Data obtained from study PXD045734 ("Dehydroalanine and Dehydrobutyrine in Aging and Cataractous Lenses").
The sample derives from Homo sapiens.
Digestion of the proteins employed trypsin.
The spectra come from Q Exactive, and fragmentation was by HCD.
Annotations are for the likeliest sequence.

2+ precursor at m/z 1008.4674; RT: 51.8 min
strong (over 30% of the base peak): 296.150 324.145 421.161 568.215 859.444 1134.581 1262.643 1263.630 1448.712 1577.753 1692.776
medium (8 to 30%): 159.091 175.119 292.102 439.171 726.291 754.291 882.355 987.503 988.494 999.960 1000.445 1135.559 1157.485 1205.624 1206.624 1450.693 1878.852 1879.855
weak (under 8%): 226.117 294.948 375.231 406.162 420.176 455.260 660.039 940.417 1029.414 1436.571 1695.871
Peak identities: [(175.119, "y1 +R"), (375.231, "y3 +SL"), (859.444, "y7"), (987.503, "y8 +Q"), (1134.581, "y9 +F"), (1205.624, "y10 +A"), (1262.643, "y11 +G"), (1448.712, "y12 +W"), (1577.753, "y13 +E"), (1692.776, "y14 +N[Deamidated]"), (1878.852, "y15 +W"), (324.145, "b2 +HW"), (439.171, "b3 +N[Deamidated]"), (568.215, "b4 +E"), (754.291, "b5 +W"), (882.355, "b7 +GA"), (1029.414, "b8 +F"), (1157.485, "b9 +Q"), (421.161, "b3-H2O"), (296.150, "a2"), (999.960, "parent-NH3(2+)"), (226.117, "internal QP"), (159.091, "W immonium"), (1206.624, "y10 isotope"), (1879.855, "y15 isotope")]
Possible identities:
* HWN[Deamidated]EWGAFQPQMQSLR	99%
Calculated mass: 2014.9108 Da
Intensity explained: 83%
Bonds covered: 11 of 15
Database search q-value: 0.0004
Organism: Homo sapiens
Measured neutral mass: 2014.920 Da